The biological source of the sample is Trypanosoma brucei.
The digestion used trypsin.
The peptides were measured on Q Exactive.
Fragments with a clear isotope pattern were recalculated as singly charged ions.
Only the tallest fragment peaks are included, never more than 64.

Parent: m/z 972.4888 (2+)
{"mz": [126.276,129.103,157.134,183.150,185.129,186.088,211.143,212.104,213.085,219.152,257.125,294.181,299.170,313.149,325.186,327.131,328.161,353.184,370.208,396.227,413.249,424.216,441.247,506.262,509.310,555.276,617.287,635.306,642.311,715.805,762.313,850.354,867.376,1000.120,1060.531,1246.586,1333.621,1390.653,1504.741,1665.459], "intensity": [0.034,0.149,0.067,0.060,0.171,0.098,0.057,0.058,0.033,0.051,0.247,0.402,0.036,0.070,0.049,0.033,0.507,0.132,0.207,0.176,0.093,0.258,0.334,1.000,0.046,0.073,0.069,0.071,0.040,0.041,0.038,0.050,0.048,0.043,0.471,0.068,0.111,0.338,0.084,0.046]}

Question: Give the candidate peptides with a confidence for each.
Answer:
* IAANAIGSGEPNTLEPDFK (0.99)

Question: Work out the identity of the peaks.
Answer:
y1-H2O	129.10
a2	157.13
b2	185.13
AN internal	186.09
PN internal	212.10
AAN internal	257.13
y2	294.18
NAI internal	299.17
PNT internal	313.15
AANA internal	328.16
b4-NH3	353.18
b4	370.21
a5	413.25
b5-NH3	424.22
b5	441.25
y4	506.26
PNTLE internal	555.28
y5-H2O	617.29
y5	635.31
y9	1060.53
y11	1246.59
y12	1333.62
y13	1390.65

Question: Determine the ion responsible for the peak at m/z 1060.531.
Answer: The annotation at m/z 1060.531 is y9, which stands for the last 9 residues (PNTLEPDFK), charge 1+.

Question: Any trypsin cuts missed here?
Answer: There are none.